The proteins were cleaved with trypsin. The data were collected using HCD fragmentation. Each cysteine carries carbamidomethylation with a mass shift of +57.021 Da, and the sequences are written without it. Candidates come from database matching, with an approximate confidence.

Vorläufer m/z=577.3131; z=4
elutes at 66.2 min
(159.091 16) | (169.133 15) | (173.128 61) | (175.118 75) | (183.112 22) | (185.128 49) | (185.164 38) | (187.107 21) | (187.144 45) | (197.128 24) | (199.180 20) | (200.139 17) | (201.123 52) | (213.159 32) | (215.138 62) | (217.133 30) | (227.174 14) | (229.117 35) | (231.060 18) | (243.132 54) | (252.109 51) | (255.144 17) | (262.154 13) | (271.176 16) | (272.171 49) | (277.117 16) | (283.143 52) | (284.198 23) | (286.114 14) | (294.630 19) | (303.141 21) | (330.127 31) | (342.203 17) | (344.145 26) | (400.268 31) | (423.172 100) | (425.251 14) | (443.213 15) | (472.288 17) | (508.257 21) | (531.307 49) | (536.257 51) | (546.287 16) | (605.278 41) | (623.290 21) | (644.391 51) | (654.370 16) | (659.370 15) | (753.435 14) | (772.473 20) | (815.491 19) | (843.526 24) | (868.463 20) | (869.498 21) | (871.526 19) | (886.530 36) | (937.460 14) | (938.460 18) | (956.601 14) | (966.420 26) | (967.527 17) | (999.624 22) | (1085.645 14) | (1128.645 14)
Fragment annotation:
- 175.118: y1
- 252.109: b2
- 255.144: y2-17
- 272.171: y2
- 286.114: internal NGN
- 303.141: b6-18(2+)
- 330.127: internal DDV
- 342.203: internal VIE
- 344.145: internal LDD
- 400.268: y3
- 423.172: b4
- 443.213: internal LDDV
- 531.307: y4
- 536.257: b5
- 605.278: b6-18
- 623.290: b6
- 644.391: y5
- 815.491: y6
- 869.498: y7-17
- 886.530: y7
- 966.420: b9
- 1128.645: y9
Peptide call: HNGNISLDDVIEIAK[Carbamyl]IMKPR
Conf.: 90%
Modified residues: carbamylation on K15
Calculated mass: 2305.2213 Da
Precursor mass error: +0.9 ppm
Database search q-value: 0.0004
Observed mass: 2305.223 Da
Order taken from the database: H1-N2, G3-N4, L7-D9, V10-I11, E12-I13